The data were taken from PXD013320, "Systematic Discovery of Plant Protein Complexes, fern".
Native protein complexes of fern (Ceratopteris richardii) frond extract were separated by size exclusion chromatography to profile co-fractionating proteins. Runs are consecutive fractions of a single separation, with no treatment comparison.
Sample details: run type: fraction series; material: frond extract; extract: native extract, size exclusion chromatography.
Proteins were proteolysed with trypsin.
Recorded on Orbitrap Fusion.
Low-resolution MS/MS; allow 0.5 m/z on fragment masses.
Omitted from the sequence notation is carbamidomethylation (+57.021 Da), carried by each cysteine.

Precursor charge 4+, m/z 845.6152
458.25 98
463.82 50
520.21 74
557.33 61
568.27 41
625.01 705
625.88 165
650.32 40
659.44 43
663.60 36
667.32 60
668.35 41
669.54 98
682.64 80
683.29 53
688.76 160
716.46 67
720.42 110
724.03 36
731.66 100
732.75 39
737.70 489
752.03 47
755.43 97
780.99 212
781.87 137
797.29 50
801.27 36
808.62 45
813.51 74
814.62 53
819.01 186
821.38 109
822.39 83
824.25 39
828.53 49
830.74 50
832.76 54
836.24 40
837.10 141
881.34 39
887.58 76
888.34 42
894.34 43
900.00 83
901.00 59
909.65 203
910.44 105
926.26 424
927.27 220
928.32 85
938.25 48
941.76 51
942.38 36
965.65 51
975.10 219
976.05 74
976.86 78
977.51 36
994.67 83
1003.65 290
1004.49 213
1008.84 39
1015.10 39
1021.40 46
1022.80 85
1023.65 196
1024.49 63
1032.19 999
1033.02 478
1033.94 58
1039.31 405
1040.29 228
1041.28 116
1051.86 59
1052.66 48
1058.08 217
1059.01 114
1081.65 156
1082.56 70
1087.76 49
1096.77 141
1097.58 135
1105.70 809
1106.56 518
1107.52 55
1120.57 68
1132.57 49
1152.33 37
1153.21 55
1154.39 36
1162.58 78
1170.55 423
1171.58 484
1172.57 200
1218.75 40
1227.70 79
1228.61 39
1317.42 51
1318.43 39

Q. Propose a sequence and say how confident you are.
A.
* HAEDDDGGELMFGGMDSNHFTGTHTYVPVSR, 0.99

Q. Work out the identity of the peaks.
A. 458.25 -> y4, 557.33 -> y5, 669.54 -> y18^3+, 720.42 -> y6, 737.70 -> y20^3+, 755.43 -> b21^3+, 797.29 -> b8, 819.01 -> y22^3+, 821.38 -> y7, 900.00 -> y25^3+, 909.65 -> y16^2+, 926.26 -> b9, 927.27 -> b9 isotope, 975.10 -> y17^2+, 1003.65 -> y18^2+, 1032.19 -> y19^2+, 1039.31 -> b10, 1040.29 -> b10 isotope, 1058.08 -> y29^3+, 1081.65 -> y30^3+ or b20^2+, 1105.70 -> y20^2+, 1170.55 -> b11, 1227.70 -> y22^2+, 1317.42 -> b12, 1318.43 -> b12 isotope

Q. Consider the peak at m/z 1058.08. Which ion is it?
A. m/z 1058.08 is due to y29^3+, that is, the last 29 residues (EDDDGGELMFGGMDSNHFTGTHTYVPVSR), charge 3+.